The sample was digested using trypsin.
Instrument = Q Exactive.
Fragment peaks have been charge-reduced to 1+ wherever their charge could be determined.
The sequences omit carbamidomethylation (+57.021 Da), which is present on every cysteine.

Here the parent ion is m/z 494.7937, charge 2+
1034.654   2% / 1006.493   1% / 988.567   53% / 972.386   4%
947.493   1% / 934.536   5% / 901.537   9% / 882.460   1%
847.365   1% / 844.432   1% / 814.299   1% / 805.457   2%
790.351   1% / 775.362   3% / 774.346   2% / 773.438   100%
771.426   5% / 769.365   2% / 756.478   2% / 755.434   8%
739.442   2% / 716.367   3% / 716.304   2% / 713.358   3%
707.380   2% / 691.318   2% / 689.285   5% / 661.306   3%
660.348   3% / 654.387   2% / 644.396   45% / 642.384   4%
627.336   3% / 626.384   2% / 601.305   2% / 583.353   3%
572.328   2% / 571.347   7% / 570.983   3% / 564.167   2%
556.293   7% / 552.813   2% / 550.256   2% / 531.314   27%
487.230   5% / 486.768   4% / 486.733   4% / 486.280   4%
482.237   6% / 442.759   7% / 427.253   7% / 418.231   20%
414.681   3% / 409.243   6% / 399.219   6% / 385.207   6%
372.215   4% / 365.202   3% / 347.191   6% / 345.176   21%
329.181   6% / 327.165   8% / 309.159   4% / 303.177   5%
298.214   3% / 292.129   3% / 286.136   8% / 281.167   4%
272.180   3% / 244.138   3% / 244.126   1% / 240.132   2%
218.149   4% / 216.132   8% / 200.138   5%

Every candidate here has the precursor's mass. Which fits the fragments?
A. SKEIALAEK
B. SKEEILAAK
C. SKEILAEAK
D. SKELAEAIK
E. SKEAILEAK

The answer is C. b and y ions matched: 8 for A, 7 for B, 12 for C, 6 for D and 9 for E.

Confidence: strong, 90%
Labelled peaks: {"y2-H2O": 200.138, "b2": 216.132, "y2": 218.149, "int ILA": 298.214, "b3-H2O": 327.165, "y3-H2O": 329.181, "b3": 345.176, "y3": 347.191, "int LAEA": 385.207, "y4": 418.231, "int EILA": 427.253, "y8-NH3^2+": 442.759, "prec-NH3^2+": 486.280, "y5": 531.314, "b5": 571.347, "y6-H2O": 626.384, "b6": 642.384, "y6": 644.396, "y7-H2O": 755.434, "b7": 771.426, "y7": 773.438, "y8": 901.537, "prec": 988.567}